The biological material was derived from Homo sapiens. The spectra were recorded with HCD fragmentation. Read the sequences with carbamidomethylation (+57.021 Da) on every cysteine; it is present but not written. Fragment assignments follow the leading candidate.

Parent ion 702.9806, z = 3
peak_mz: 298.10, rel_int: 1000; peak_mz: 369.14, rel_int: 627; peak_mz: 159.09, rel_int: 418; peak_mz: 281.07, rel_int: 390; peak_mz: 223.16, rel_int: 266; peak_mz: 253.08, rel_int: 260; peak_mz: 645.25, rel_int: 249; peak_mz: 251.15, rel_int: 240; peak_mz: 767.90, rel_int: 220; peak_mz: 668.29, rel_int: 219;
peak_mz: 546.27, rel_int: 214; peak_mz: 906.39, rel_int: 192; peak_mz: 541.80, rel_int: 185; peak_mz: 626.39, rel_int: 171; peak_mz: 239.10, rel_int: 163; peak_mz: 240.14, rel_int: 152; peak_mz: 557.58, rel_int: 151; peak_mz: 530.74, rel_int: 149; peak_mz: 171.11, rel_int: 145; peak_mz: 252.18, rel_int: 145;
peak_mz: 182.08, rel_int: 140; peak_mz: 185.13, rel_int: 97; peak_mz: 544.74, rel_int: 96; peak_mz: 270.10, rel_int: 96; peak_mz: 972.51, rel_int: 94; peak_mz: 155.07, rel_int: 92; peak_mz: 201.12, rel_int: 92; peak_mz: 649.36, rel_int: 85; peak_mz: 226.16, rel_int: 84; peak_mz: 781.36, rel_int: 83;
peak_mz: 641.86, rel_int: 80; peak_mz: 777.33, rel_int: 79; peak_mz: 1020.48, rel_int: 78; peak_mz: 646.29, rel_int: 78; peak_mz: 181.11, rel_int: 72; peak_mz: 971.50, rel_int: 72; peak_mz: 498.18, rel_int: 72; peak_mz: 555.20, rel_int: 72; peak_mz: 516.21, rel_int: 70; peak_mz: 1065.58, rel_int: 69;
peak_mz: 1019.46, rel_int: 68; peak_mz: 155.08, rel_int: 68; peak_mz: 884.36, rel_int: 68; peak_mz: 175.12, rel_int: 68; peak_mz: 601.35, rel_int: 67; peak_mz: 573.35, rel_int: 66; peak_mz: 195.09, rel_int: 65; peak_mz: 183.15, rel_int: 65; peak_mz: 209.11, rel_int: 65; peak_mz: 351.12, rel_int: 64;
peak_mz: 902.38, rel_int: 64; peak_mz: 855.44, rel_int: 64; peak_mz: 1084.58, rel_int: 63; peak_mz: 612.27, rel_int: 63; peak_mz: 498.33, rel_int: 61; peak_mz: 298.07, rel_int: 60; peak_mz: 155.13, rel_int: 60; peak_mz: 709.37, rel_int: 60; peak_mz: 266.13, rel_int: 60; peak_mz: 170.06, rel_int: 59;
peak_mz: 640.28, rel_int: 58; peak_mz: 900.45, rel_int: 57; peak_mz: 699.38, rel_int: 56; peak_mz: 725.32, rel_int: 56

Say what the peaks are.
182.08 = y1; 239.10 = y2; 546.27 = y5; 777.33 = y7; 906.39 = y8; 1019.46 = y9; 298.10 = b2; 369.14 = b3; 516.21 = b4; 645.25 = b5; 902.38 = b7; 544.74 = b8^2+; 351.12 = b3-18; 270.10 = a2; 171.11 = GI internal; 181.11 = HA-28 internal; 195.09 = HG internal; 209.11 = HA internal; 266.13 = AHG internal; 498.18 = ECAH internal; 159.09 = imm. W; 1020.48 = y9 13C

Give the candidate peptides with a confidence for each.
  CHAFEKEWIECAHGIGY | 99%

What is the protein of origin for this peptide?
NADH dehydrogenase [ubiquinone] iron-sulfur protein 5 (NDUFS5, O43920), residues 33 to 49.

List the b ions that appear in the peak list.
b2, b3, b4, b5, b7 and b8.

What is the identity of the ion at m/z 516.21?
You are looking at b4 at m/z 516.21, which corresponds to the first 4 residues (CHAF), charge 1+.

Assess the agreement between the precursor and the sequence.
Since the calculated m/z is 702.9769, the error works out to +5.3 ppm.